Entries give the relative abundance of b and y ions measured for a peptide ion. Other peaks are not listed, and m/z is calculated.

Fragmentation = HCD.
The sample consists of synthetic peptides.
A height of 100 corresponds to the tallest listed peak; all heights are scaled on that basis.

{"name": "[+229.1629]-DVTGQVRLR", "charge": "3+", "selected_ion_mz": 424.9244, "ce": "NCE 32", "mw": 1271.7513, "mz": [175.119, 272.190, 288.203, 336.219, 345.197, 364.730, 415.254, 444.266, 464.788, 493.285, 543.373, 545.313, 549.827, 602.335, 728.453, 730.393], "y": [54, 6, 20, 4, 65, 15, 17, 92, 100, 48, 5, 46, 18, 43, 11, 35], "annotation": ["y1", "y4++", "y2", "y5++", "b1", "y6++", "y7++", "b2", "y8++", "b7++", "y4", "b3", "b8++", "b4", "y6", "b5"]}

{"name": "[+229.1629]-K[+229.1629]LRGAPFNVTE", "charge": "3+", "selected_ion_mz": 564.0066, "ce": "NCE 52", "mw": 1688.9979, "mz": [148.060, 249.108, 294.218, 350.760, 428.810, 457.321, 492.840, 541.366, 587.428, 614.900, 671.922, 700.512, 856.613], "y": [100, 41, 19, 15, 24, 19, 14, 13, 22, 6, 5, 7, 3], "annotation": ["y1", "y2", "b1++", "b2++", "b3++", "b4++", "b5++", "b6++", "b1", "b7++", "b8++", "b2", "b3"]}

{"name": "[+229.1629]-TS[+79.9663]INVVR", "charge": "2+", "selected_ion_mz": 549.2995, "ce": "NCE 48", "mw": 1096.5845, "mz": [175.119, 274.187, 331.218, 373.256, 487.299, 600.383, 725.343], "y": [100, 13, 16, 9, 10, 11, 6], "annotation": ["y1", "y2", "b1", "y3", "y4", "y5", "b4"]}

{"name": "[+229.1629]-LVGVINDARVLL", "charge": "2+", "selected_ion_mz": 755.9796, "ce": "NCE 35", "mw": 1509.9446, "mz": [245.186, 343.254, 442.323, 499.344, 500.355, 571.393, 584.356, 584.856, 598.413, 633.890, 690.432, 711.497, 825.540, 913.547, 940.567, 1011.604, 1069.636, 1168.705], "y": [5, 57, 32, 11, 5, 100, 19, 8, 24, 8, 11, 16, 5, 11, 54, 5, 24, 24], "annotation": ["y2", "b1", "b2", "b3", "y4", "y5", "b9++", "y11++", "b4", "b10++", "b11++", "b5", "b6", "y8", "b7", "b8", "y10", "y11"]}

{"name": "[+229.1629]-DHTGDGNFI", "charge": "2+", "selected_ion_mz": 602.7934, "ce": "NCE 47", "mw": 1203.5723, "mz": [132.102, 279.170, 320.666, 345.197, 378.180, 406.690, 463.712, 482.256, 583.304, 640.325, 755.352, 812.374, 926.417], "y": [8, 7, 14, 100, 45, 24, 5, 80, 12, 8, 19, 10, 9], "annotation": ["y1", "y2", "b4++", "b1", "b5++", "b6++", "b7++", "b2", "b3", "b4", "b5", "b6", "b7"]}

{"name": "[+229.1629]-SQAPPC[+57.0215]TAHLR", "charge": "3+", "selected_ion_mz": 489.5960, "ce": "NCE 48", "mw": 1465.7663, "mz": [175.119, 213.135, 288.203, 317.202, 425.262, 445.261, 496.299, 516.298, 597.347, 757.377, 854.430], "y": [19, 2, 7, 34, 6, 100, 7, 59, 10, 10, 12], "annotation": ["y1", "y3++", "y2", "b1", "y3", "b2", "y4", "b3", "y5", "y6", "y7"]}

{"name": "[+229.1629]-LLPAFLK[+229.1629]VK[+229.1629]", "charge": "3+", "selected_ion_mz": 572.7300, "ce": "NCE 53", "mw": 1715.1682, "mz": [343.254, 376.276, 416.805, 456.338, 475.344, 546.881, 553.391, 582.399, 624.428, 630.926, 771.497, 832.602, 884.581, 945.686, 1163.792], "y": [100, 31, 1, 39, 22, 2, 3, 1, 8, 3, 4, 2, 2, 1, 1], "annotation": ["b1", "y1", "y3++", "b2", "y2", "y5++", "b3", "y6++", "b4", "y7++", "b5", "y3", "b6", "y4", "y6"]}

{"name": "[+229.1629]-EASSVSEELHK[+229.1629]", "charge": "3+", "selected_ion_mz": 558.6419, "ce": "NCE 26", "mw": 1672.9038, "mz": [257.171, 313.713, 376.276, 513.335, 649.825, 703.382, 919.457, 1048.500, 1161.584], "y": [75, 25, 75, 100, 25, 25, 25, 50, 25], "annotation": ["y2++", "y3++", "y1", "y2", "b10++", "b5", "b7", "b8", "b9"]}

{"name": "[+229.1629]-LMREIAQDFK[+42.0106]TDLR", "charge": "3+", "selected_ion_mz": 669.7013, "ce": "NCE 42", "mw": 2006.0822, "mz": [175.119, 288.203, 315.702, 343.254, 380.223, 403.230, 436.765, 472.283, 474.295, 504.278, 536.313, 593.826, 667.360, 674.383, 752.413, 802.937, 821.452, 860.451, 916.993, 936.479, 943.560, 1064.537, 1135.574, 1186.645, 1248.658, 1333.714, 1377.701], "y": [29, 100, 3, 6, 3, 2, 2, 2, 3, 3, 4, 30, 3, 3, 3, 2, 9, 9, 1, 3, 1, 2, 2, 4, 1, 2, 1], "annotation": ["y1", "y2", "b3++", "b1", "b4++", "y3", "b5++", "b6++", "b2", "y4", "b7++", "b8++", "b9++", "y5", "b10++", "b11++", "y6", "b12++", "b13++", "y7", "b6", "y8", "y9", "b8", "y10", "b9", "y11"]}